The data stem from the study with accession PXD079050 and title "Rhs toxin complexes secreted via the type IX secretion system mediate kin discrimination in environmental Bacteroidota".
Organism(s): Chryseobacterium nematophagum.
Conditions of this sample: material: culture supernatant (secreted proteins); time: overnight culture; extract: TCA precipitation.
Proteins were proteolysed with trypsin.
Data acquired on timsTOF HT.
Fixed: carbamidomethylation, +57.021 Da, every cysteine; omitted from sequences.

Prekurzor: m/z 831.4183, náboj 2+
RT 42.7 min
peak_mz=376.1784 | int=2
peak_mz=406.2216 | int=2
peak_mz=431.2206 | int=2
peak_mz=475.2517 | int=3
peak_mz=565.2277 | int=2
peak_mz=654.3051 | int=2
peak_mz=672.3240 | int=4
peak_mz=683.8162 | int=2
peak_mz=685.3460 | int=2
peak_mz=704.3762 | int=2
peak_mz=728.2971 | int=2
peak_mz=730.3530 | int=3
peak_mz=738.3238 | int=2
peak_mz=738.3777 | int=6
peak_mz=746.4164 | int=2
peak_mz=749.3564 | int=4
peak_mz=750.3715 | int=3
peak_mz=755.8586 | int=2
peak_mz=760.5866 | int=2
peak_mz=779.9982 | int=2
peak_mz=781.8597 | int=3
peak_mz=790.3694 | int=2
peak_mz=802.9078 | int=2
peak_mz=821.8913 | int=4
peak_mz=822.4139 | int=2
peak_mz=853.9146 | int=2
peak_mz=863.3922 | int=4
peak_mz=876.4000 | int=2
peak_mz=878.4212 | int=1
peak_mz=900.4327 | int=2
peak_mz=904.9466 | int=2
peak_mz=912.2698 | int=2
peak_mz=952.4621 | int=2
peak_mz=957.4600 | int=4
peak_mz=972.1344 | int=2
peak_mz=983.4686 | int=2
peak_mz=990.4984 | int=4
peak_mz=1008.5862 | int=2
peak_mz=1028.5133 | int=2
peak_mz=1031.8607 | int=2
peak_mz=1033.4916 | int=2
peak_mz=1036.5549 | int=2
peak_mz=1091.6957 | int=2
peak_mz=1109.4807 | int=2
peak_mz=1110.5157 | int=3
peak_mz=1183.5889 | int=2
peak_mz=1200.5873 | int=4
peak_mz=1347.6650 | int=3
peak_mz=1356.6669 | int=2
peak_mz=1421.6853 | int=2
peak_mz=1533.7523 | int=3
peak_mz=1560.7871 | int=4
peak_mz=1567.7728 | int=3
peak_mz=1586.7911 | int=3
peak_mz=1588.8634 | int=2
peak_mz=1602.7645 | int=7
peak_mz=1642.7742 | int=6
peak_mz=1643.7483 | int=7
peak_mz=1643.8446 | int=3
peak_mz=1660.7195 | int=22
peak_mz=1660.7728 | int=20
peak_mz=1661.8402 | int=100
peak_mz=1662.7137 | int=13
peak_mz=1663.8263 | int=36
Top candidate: KWFLEGYSQTFQK (90%)
Molecular formula: C80H112N18O21; Calculated mass: 1660.8249 Da; Error: -1.7 ppm; Precursor neutral mass: 1660.822 Da
Ions assigned:
1661.8402 → prec+
738.3777 → y6+
1200.5873 → y10+
749.3564 → b12-H2O++
1347.6650 → y11+
822.4139 → prec-H2O++
704.3762 → b5+